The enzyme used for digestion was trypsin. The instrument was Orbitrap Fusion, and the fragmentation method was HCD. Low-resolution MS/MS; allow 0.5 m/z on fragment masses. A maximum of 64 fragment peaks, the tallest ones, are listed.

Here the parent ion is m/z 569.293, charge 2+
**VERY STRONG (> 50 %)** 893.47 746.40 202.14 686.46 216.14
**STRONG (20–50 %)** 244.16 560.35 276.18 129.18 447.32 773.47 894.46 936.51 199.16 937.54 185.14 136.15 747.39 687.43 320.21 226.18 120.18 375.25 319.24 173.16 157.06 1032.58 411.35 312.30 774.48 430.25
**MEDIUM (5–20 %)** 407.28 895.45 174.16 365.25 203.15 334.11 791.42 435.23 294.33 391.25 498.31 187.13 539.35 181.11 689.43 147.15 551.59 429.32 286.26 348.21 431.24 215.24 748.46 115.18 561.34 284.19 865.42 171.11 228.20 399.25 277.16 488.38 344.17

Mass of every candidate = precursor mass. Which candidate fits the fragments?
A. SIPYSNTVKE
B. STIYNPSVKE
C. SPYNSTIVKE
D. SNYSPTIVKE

D = SNYSPTIVKE. Count of matched b and y ions: 3 for A, 2 for B, 5 for C and 9 for D.

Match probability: 0.99
Peaks accounted for:
y2 276.18
y3 375.25
y4 488.38
y6 686.46
y7 773.47
y8 936.51
b2 202.14
b3 365.25
y9-H2O 1032.58
b2-NH3 185.14
b3-NH3 348.21
b4-NH3 435.23
b7-NH3 746.40
parent-H2O(2+) 560.35
imm(Y) 136.15
y6 iso1 687.43
b7-NH3 iso1 747.39
y7 iso1 774.48